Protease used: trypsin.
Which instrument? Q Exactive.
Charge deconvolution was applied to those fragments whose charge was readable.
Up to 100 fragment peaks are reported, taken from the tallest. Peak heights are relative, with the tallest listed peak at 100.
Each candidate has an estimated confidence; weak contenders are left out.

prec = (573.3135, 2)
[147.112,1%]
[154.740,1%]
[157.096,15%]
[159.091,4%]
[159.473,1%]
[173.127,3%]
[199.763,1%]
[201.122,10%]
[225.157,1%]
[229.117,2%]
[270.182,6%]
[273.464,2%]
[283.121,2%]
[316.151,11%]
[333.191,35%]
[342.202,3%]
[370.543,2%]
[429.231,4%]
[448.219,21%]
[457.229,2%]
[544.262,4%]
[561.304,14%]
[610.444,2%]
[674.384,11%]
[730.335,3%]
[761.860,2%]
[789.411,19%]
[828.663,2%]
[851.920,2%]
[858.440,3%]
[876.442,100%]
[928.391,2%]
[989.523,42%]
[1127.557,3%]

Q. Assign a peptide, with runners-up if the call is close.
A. {"GVISDILDWK": 0.99}

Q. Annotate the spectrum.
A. 876.442 y7, 989.523 y8, 333.191 y2, 448.219 y3, 789.411 y6, 157.096 b2, 561.304 y4, 316.151 ISD internal, 674.384 y5, 201.122 IS internal, 270.182 b3, 429.231 ISDI internal, 159.091 W immonium, 342.202 DIL internal, 858.440 y7-H2O, 173.127 IS-CO internal, 229.117 DI internal, 457.229 DILD internal, 147.112 y1

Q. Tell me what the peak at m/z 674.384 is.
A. The peak at m/z 674.384 is y5: the last 5 residues (ILDWK), charge 1+.

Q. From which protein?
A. Acetyl-CoA carboxylase 1 (ACACA, Q13085), residues 2200 to 2209.